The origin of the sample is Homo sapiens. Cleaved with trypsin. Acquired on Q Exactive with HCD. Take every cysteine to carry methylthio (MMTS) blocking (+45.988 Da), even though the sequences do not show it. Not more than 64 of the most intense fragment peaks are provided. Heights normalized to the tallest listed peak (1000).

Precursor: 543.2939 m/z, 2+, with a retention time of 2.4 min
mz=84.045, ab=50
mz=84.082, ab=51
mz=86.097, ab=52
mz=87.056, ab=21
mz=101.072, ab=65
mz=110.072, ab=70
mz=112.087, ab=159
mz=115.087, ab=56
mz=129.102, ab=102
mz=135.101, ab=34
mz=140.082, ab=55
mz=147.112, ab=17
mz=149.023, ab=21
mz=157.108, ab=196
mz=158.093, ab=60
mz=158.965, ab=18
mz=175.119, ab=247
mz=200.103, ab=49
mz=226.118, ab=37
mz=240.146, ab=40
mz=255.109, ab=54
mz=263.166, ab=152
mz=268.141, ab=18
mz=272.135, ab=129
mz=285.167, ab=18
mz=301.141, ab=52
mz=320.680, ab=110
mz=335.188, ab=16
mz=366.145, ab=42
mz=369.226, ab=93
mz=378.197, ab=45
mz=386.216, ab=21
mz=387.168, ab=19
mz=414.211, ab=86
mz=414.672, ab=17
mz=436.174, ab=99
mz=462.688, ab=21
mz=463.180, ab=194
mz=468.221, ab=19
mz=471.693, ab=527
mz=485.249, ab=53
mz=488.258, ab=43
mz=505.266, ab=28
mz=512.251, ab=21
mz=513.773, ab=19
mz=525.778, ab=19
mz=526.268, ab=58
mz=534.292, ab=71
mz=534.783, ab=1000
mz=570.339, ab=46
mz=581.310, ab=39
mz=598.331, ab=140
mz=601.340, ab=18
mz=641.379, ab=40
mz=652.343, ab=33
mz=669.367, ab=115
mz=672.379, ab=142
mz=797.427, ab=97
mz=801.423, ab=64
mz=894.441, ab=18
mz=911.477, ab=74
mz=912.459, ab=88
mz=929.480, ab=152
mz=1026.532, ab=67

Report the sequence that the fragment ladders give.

From precursor m/z 543.2939 and charge 2+, the neutral mass comes to 1084.573 Da.

y series, read from the C-terminus, starting from water plus a proton (19.018):
y1 175.119: +156.101 = R
y 488.258: +313.139 = residues left unassigned
y 601.340: +113.082 = L/I
y 672.379: +71.039 = A
y 801.423: +129.044 = E
y 929.480: +128.057 = Q
From: last y ion; to: whole peptide (MH+); difference: 156.10 = R

b ions in order from the N-terminus, measured from a proton (1.007):
b2 285.167: +284.160 = possibly Q + R (order not shown)
b3 414.211: +129.044 = E
b4 485.249: +71.038 = A
b5 598.331: +113.082 = L/I
b6 669.367: +71.036 = A
b7 797.427: +128.060 = Q
b8 911.477: +114.050 = N
Difference between MH+ less water and the last b ion: 156.09 = R

This spectrum was matched to RQEAIAQNR, which has a computed mass of 1084.574 Da. The masses do not tell L from I, so that choice is not read from the ladders.

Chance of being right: 99%
Peak labels:
ion	m/z
y1	175.119
y4	488.258
y5	601.340
y6	672.379
y7	801.423
y8	929.480
b2	285.167
b3	414.211
b4	485.249
b5	598.331
b6	669.367
b6++	335.188
b7	797.427
b8	911.477
y1-H2O	157.108
y1-NH3	158.093
y2-NH3	272.135
y8-NH3	912.459
b2-NH3	268.141
b4-NH3	468.221
b5-NH3	581.310
b6-NH3	652.343
b8-NH3	894.441
a3	386.216
a5	570.339
precursor-H2O++	534.292
precursor-NH3++	534.783
AQ internal	200.103
Imm-E-H2O	84.045
Imm-L/I	86.097
Imm-N	87.056
Imm-Q	101.072
Imm-R-NH3	112.087